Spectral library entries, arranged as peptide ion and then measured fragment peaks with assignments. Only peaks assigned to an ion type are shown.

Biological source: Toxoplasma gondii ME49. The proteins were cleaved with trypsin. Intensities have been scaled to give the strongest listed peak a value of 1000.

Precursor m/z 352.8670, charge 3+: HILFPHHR
(156.59 67) (y2++)
(157.11 46) (y1-H2O)
(175.12 729) (y1)
(199.18 182) (internal IL-CO)
(207.12 64) (internal PH-CO)
(223.15 560) (a2)
(225.12 404) (y3++)
(227.18 226) (internal IL)
(233.16 183) (internal LF-CO)
(235.12 150) (internal PH)
(251.15 416) (b2)
(261.16 71) (internal LF)
(273.65 840) (y4++)
(294.17 95) (y2-H2O)
(295.15 64) (y2-NH3)
(312.18 918) (y2)
(346.22 240) (b3-H2O)
(346.86 54) (parent-H2O+++)
(347.18 305) (y5++)
(364.23 471) (b3)
(373.21 78) (b6++)
(403.73 161) (y6++)
(432.21 46) (y3-NH3)
(449.24 562) (y3)
(483.31 125) (a4)
(511.30 611) (b4)
(529.26 45) (y4-NH3)
(546.29 1000) (y4)
(580.36 48) (a5)
(608.35 140) (b5)
(693.36 282) (y5)
(717.42 41) (a6)
(745.41 156) (b6)
(806.44 34) (y6)
Estimated probability: 99%